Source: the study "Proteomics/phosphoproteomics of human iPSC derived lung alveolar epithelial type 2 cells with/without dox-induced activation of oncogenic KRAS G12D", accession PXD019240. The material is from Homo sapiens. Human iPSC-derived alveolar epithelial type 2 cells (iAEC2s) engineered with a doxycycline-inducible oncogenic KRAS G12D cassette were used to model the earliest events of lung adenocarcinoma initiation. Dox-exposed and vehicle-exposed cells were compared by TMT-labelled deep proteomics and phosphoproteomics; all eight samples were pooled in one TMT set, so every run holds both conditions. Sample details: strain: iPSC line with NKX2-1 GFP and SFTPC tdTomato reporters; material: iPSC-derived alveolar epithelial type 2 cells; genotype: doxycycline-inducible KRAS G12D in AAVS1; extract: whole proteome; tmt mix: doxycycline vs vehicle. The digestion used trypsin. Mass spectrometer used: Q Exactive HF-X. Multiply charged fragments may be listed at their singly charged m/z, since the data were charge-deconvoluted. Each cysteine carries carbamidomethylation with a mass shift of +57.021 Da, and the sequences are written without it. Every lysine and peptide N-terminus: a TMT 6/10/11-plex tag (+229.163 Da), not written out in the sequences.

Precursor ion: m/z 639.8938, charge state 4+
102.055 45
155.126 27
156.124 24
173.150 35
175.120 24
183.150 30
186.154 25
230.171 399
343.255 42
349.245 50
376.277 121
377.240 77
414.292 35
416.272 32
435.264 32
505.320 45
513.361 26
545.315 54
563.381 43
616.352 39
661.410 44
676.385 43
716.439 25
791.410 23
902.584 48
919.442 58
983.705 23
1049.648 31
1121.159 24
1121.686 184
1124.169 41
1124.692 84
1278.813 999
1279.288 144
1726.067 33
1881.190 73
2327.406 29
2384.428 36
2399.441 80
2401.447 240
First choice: LAVLKYYKVDENGK
Confidence in the match: good, 90%
PTMs: only the fixed ones; Precursor mass error: -1.5 ppm; Intensity explained: 25%; Bonds covered: 7 of 13; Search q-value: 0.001; Observed mass: 2555.546 Da; Order not shown by the fragments: L4-K5, Y6-V9, E11-G13
Annotated peaks: 102.06 -> imm(E) | 230.17 -> cleaved tag | 343.26 -> b(1)+ | 376.28 -> y(1)+ | 414.29 -> b(2)+ | 416.27 -> y(2)-NH3+ | 513.36 -> b(3)+ | 676.39 -> y(4)+ | 791.41 -> y(5)+ | 983.71 -> b(5)+ | 1881.19 -> b(10)+